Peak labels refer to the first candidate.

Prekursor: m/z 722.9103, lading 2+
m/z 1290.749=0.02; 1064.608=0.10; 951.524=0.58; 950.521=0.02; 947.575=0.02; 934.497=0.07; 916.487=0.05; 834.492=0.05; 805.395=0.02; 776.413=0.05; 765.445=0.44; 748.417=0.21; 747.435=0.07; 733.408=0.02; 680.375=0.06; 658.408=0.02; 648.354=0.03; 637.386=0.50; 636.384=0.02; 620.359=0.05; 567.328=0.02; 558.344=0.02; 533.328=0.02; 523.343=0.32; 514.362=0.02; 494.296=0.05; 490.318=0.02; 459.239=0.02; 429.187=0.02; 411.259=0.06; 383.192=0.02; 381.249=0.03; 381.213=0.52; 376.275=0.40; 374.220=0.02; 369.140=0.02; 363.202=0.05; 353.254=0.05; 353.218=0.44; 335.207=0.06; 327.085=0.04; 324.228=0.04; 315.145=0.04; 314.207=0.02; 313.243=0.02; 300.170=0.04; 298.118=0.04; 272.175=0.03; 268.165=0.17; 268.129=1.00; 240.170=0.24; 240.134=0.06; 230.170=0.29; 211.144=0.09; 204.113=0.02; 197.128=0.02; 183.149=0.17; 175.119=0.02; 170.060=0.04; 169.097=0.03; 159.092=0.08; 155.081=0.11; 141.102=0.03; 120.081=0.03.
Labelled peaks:
- 376.275: y1 +K(tmt)
- 523.343: y2 +F
- 637.386: y3 +N
- 765.445: y4 +Q
- 951.524: y5 +W
- 1064.608: y6 +L
- 268.129: b3 +(ac)-AGP
- 381.213: b4 +L
- 494.296: b5 +L
- 680.375: b6 +W
- 620.359: y3-NH3
- 747.435: y4-H2O
- 748.417: y4-NH3
- 934.497: y5-NH3
- 363.202: b4-H2O
- 240.134: a3
- 353.218: a4
- 155.081: internal GP
- 183.149: internal PL-CO
- 211.144: internal PL
- 268.165: internal GPL
- 272.175: internal LW-CO
- 300.170: internal LW
- 315.145: internal WQ
- 324.228: internal PLL
- 381.249: internal GPLL
- 429.187: internal WQN
- 120.081: imm F
- 159.092: imm W
- 230.170: tag ion
Ranking:
  (ac)-AGPLLWQNFK(tmt): 99%
PTMs: acetylation on the N-terminus and a TMT 6/10/11-plex tag on K10 | Theoretical neutral mass: 1443.8077 Da | Precursor error: -1.2 ppm | Bonds covered: 7 of 9 | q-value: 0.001

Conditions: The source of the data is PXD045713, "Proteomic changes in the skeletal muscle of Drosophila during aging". Sample from Drosophila melanogaster. Sample conditions: run type: fraction series; strain: w1118; material: thorax (skeletal muscle), male; mixed conditions: age 1 week and 8 weeks; fraction: 7. Digested with trypsin. Fragmentation was carried out by HCD, with Orbitrap Fusion as the instrument.